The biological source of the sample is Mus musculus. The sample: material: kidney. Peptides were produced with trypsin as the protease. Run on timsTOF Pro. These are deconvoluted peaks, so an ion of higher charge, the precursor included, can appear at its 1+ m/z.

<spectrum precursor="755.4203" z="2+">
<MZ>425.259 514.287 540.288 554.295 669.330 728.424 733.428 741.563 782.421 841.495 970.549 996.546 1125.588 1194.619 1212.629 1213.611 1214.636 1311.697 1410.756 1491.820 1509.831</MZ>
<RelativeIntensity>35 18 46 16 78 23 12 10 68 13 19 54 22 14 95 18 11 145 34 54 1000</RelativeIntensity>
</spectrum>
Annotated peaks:
  1509.83 p
  1311.70 y(10)
  1212.63 y(9)
  669.33 y(5)
  782.42 y(6)
  996.55 y(7)
  540.29 y(4)
  425.26 y(3)
  1410.76 y(11)
  728.42 b(6)
  1125.59 y(8)
  970.55 b(8)
  514.29 b(5)
  554.30 y(8)-H2O++
  1194.62 y(9)-H2O
  841.50 b(7)
Plausible peptides:
1. VVVSEK[hydroxyisobutyryl]LEDLHR [0.90]
Mods: hydroxyisobutyrylation on K6
Molecular formula: C66H112N18O22
Theoretical neutral mass: 1508.8199 Da
Backbone bonds with an ion: 9 of 11
Neutral mass: 1508.826 Da
Residues whose order the peaks leave open: L10-R12